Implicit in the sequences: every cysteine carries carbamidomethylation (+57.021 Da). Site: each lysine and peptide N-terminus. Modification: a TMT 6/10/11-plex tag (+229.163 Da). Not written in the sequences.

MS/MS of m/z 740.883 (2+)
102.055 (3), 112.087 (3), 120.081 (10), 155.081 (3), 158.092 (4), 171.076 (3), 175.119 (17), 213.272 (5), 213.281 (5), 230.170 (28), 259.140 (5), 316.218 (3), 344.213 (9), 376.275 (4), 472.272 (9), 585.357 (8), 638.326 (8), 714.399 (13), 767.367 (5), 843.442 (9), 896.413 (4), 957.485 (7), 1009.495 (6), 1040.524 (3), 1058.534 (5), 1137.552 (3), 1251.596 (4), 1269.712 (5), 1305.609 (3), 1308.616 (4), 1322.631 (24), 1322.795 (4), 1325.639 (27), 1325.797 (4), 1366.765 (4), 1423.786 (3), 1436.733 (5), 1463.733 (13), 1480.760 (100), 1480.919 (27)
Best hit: NQLEENTFTR
ID confidence: 99%
Mods: only the fixed ones | Elemental formula: C60[13C]4H102N17[15N]O22 | From protein: Isoform 3 of Dystonin (DST, Q03001-3) | Position in protein: 1240-1249 | Organism: Homo sapiens | Stretches of unproven order: F8-T9
Explained peaks:
102.055	imm. E
112.087	imm. R-NH3
120.081	imm. F
158.092	y(1)-NH3+
175.119	y(1)+
230.170	intact tag
259.140	y(2)-NH3+
316.218	a(1)+
344.213	b(1)+
472.272	b(2)+
585.357	b(3)+
638.326	y(5)+
714.399	b(4)+
767.367	y(6)+
843.442	b(5)+
896.413	y(7)+
957.485	b(6)+
1009.495	y(8)+
1040.524	b(7)-H2O+
1058.534	b(7)+
1137.552	y(9)+
1480.760	prec+

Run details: The sample derives from Homo sapiens. Pilot study mapping proteome and phosphoproteome changes in Barrett's esophagus lesions versus paired adjacent normal squamous tissue and biopsies from non-Barrett's patients. Two cohorts of ten biopsies each (discovery, deeply fractionated; validation, shallow) were TMT-multiplexed, with phosphopeptide enrichment. The sample: material: esophageal biopsy; multiplexed: Barrett's esophagus, paired adjacent normal and non-Barrett's control biopsies. Peptides were generated by digestion with trypsin. Measured on Q Exactive HF-X. Where isotope peaks gave a fragment's charge, it was converted to its singly charged m/z.